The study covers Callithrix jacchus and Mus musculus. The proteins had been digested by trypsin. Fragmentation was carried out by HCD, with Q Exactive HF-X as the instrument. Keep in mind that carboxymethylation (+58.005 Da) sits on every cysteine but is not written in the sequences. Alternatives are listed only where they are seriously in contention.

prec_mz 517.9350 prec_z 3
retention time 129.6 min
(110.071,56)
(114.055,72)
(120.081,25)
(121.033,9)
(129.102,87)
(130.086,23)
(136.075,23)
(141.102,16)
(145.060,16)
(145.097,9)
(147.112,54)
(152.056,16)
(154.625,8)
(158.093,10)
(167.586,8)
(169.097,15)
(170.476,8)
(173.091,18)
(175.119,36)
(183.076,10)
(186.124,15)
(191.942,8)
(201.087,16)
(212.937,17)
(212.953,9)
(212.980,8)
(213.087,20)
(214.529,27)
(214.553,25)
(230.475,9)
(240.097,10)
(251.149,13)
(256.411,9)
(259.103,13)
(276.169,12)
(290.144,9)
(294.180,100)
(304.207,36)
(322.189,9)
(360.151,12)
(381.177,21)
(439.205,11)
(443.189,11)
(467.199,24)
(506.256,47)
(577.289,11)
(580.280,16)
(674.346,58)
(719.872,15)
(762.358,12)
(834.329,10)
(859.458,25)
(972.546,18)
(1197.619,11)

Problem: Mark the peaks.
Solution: 147.112 (y(1)), 294.180 (y(2)), 506.256 (y(4)), 577.289 (y(5)), 674.346 (y(6)), 859.458 (y(8)), 972.546 (y(9)), 719.872 (y(14)^2+), 114.055 (b(1)), 201.087 (b(2)), 443.189 (b(5)), 129.102 (y(1)-18), 130.086 (y(1)-17), 276.169 (y(2)-18), 183.076 (b(2)-18), 240.097 (b(3)-18), 173.091 (a(2)), 141.102 (int PA-28), 145.060 (int SG), 169.097 (int PA), 186.124 (int GK), 213.087 (int PD), 251.149 (int HI), 259.103 (int SGN), 360.151 (int PDF), 381.177 (int PAPD), 110.071 (imm H), 120.081 (imm F)

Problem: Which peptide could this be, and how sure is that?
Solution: (+42.01)-ASGNAHIGKPAPDFK
Confidence: firm, 99%

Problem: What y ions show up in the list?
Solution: y1, y2, y4, y5, y6, y8, y9 and y14.

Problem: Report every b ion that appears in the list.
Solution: b1, b2 and b5.

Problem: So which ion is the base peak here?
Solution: m/z 294.180 is due to y(2), that is, the last 2 residues (FK), charge 1+.

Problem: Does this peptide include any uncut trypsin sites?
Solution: Count: 0.